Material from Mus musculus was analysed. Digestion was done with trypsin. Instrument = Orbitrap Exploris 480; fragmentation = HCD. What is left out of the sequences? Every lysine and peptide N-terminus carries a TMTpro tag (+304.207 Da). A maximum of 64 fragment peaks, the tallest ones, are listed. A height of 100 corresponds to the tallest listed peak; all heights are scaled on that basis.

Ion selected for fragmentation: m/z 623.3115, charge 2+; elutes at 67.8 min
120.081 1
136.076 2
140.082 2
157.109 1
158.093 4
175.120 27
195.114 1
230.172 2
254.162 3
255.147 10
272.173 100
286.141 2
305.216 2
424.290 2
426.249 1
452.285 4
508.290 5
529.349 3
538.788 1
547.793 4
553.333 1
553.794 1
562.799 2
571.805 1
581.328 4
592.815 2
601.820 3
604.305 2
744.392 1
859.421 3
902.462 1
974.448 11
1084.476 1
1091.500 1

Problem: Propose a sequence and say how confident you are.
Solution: FEYDDPR (prob. 0.98)

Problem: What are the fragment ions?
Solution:
m/z 120.081: imm F
m/z 136.076: imm Y
m/z 157.109: y1-18
m/z 158.093: y1-17
m/z 175.120: y1
m/z 254.162: y2-18
m/z 255.147: y2-17
m/z 272.173: y2
m/z 305.216: tag ion
m/z 424.290: a1
m/z 452.285: b1
m/z 553.333: a2
m/z 581.328: b2
m/z 744.392: b3
m/z 859.421: b4
m/z 974.448: b5

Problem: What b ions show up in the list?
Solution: b1, b2, b3, b4 and b5.

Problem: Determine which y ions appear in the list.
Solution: y1 and y2.

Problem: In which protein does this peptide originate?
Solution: Cytochrome P450 (Cyp2d22, Q9JKY7), residues 198 to 204.

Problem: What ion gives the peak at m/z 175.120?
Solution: The peak at m/z 175.120 is assigned to y1, which represents the last residue (R), charge 1+.